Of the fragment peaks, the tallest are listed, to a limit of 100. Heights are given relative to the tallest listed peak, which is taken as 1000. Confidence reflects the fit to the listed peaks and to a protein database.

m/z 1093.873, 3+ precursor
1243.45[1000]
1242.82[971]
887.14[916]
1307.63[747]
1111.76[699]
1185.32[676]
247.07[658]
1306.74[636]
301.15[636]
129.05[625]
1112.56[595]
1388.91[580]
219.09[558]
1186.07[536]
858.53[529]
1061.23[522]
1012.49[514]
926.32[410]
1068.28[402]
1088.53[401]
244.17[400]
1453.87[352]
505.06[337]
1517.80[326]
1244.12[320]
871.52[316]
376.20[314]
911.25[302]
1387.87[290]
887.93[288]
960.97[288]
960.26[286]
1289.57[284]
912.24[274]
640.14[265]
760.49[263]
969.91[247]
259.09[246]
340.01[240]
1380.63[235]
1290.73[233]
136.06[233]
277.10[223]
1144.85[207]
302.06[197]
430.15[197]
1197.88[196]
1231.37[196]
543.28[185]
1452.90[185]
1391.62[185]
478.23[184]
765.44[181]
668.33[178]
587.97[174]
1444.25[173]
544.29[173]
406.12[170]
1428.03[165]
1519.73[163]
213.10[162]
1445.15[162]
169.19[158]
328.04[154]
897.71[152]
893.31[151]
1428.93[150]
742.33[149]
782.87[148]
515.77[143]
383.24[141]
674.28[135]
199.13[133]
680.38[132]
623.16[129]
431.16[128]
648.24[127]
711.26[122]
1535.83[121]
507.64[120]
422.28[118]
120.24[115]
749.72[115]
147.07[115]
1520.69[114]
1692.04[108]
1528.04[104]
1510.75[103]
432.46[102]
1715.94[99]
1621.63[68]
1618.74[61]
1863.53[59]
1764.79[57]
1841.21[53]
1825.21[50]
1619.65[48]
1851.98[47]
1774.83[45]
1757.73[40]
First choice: no reliable match
Neutral mass: 3278.597 Da

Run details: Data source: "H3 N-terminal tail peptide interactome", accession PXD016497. The origin of the sample is Xenopus laevis. Recorded for this sample: material: egg extract; extract: biotinylated H3.3 N-terminal tail peptide pull-down, streptavidin beads. Peptides were produced with trypsin as the protease. Measured on Orbitrap Fusion (HCD). Expect fragment mass errors of up to 0.5 m/z.